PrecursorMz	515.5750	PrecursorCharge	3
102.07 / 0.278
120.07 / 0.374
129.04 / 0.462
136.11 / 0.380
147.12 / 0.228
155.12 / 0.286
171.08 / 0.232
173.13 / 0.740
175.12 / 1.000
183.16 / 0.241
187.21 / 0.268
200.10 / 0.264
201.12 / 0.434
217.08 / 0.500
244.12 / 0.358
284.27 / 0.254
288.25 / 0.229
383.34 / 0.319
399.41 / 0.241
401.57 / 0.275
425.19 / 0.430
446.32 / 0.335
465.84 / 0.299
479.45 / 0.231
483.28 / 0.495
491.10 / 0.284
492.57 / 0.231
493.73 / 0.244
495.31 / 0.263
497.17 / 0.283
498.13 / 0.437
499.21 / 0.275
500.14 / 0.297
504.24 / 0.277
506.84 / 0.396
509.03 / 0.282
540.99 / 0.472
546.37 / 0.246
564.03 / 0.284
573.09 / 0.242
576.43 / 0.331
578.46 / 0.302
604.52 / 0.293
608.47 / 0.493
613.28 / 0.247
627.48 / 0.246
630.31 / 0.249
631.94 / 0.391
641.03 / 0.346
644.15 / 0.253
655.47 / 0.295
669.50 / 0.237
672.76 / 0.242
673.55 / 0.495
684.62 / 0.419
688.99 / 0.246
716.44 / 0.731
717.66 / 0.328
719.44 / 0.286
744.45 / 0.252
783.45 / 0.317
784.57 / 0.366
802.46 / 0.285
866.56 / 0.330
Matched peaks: y1+ (175.12) | y6+ (783.45) | y7++ (465.84) | y9++ (573.09) | y10++ (608.47) | y11++ (672.76) | y12++ (716.44) | b2+ (201.12) | b9++ (491.10) | b2-H2O+ (183.16) | a2+ (173.13) | immonium F (120.07)
Sequences that fit:
  LSEADVM[+15.9949]AFM[+15.9949]KDR (confident)
Modifications: oxidation on M7 and oxidation on M10 | Elemental formula: C64H105N17O23S2 | Mass error: +1.4 ppm | Share of listed intensity explained: 25% | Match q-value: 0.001 | Organism: Toxoplasma gondii

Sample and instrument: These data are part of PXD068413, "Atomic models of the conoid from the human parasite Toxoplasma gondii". Sample from Toxoplasma gondii. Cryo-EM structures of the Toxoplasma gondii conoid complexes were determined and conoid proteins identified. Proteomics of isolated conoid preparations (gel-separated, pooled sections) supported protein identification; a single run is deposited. Proteins were proteolysed with trypsin. Instrument = Orbitrap Eclipse. Expect fragment mass errors of up to 0.5 m/z.